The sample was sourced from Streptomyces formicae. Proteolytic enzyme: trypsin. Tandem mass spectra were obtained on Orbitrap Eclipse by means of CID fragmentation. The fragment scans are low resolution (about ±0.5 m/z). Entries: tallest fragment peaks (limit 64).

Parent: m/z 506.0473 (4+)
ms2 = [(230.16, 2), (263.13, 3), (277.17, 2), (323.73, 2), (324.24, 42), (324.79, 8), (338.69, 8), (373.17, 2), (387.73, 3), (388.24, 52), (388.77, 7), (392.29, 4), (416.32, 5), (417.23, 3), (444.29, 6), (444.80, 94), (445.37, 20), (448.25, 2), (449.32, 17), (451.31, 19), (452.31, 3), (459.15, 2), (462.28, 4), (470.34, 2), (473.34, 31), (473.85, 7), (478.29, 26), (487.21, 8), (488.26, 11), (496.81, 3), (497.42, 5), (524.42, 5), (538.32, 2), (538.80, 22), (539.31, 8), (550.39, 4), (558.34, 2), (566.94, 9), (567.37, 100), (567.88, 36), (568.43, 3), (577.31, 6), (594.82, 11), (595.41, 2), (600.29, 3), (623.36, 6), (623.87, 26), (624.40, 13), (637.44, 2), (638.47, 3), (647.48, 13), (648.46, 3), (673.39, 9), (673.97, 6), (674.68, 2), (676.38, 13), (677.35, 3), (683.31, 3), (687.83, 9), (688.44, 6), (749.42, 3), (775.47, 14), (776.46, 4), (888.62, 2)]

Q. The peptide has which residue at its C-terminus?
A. Lysine, i.e. K.

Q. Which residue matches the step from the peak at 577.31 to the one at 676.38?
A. The two peaks differ by 99.07; this matches valine (V), residue mass 99.07.

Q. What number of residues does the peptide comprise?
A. The peptide is 15 residues long.

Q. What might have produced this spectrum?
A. [TMTpro]-SGGAVVLGGWGEPVK[TMTpro] - 0.99

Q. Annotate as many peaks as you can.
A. 324.24 is y3^2; 338.69 is b5^2; 388.24 is b6^2; 392.29 is b1; 444.80 is b7^2; 449.32 is b2; 451.31 is y1; 452.31 is y1 M+1; 473.34 is b8^2; 478.29 is a3; 488.26 is b3-18; 538.80 is y7^2; 550.39 is y2; 567.37 is y8^2; 577.31 is b4; 594.82 is b10^2; 647.48 is y3; 648.46 is y3 M+1; 673.39 is y10^2; 676.38 is b5; 677.35 is b5 M+1; 687.83 is b12^2; 775.47 is b6; 888.62 is b7

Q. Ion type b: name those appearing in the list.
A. b1, b2, b4, b5, b6, b7, b8, b10 and b12.